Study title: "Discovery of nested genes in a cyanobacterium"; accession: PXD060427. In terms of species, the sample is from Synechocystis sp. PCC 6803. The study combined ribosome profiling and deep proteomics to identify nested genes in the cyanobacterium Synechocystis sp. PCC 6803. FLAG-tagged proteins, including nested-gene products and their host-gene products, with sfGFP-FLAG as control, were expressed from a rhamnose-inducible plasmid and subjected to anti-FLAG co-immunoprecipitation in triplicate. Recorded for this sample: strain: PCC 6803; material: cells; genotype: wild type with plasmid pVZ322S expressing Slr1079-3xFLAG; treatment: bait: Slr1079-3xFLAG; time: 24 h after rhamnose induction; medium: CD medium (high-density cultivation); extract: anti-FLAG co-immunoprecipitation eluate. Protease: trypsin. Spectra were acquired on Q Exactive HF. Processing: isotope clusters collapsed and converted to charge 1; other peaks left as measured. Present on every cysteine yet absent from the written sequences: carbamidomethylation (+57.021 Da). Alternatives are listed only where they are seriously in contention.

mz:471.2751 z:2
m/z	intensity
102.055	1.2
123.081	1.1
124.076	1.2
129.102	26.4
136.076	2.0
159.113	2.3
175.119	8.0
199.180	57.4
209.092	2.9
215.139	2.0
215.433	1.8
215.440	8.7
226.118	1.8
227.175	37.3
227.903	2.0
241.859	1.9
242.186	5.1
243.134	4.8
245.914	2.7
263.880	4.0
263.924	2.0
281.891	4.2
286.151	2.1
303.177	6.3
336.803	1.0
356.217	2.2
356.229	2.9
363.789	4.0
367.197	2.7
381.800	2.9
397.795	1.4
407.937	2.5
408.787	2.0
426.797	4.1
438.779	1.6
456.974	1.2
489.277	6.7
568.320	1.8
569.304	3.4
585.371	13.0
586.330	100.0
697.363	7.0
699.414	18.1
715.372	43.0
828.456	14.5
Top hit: ILEPSVQR - 99%
Modified residues: none; Mass error: +1.6 ppm; Matched intensity: 70%; Bond coverage: 6 of 7; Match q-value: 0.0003; Protein: Uncharacterized RNA methyltransferase sll1967 (sll1967, P73374); Protein positions: 71-78; Measured neutral mass: 940.536 Da; Order taken from the database: S5-V6
Labelled peaks: 102.055 Imm-E, 175.119 y1, 199.180 a2, 215.139 internal-LE-CO, 227.175 b2, 243.134 internal-LE, 286.151 y2-NH3, 303.177 y2, 356.217 b3, 489.277 y4, 568.320 y5-H2O, 569.304 y5-NH3, 586.330 y5, 697.363 y6-H2O, 715.372 y6, 828.456 y7